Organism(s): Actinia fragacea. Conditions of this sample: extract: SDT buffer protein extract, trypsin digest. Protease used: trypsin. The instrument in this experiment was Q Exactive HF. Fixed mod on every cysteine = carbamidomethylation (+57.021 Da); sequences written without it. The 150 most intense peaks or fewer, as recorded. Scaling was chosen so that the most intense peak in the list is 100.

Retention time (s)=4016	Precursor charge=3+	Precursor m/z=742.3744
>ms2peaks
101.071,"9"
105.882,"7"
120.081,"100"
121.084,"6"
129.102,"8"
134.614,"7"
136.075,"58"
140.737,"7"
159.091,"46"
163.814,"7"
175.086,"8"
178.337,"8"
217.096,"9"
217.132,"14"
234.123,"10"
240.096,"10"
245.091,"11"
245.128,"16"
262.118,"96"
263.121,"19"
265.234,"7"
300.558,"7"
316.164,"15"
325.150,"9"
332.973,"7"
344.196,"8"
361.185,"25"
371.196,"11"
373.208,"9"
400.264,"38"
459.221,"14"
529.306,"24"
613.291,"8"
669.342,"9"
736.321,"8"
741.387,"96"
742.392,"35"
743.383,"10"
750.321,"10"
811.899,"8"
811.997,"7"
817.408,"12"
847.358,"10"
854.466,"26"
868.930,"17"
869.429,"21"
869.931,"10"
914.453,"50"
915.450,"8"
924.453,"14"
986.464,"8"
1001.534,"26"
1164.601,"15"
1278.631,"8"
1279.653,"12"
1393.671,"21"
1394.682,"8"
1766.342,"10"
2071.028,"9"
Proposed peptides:
1. FNVQPFVDNYFLPDEPRK 0.99
Modified residues: none | Chemical formula: C105H149N25O29 | Precursor mass error: +2.7 ppm | Matched intensity: 59% | Bond coverage: 11 of 17 | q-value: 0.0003 | Protein: Cholinesterase 2-like (LOC116287340, A0A6P8HBK9) | Position in protein: 306-323 | Order taken from the database: F1-N2, P5-V7, P13-D14, P16-K18
Ion assignments: 400.264 y3, 529.306 y4, 371.196 y6++, 854.466 y7, 1001.534 y8, 1164.601 y9, 1278.631 y10, 1393.671 y11, 868.930 y14++, 262.118 b2, 361.185 b3, 129.102 y1-H2O, 811.899 y13-NH3++, 924.453 y15-NH3++, 245.091 b2-NH3, 234.123 a2, 217.132 internal PF-CO, 245.128 internal PF, 344.196 internal PFV, 459.221 internal PFVD, 736.321 internal PFVDNY, 101.071 Q immonium, 120.081 F immonium, 136.075 Y immonium, 121.084 F immonium 13C, 263.121 b2 13C, 869.429 y14++ 13C, 869.931 y14++ 13C2, 1394.682 y11 13C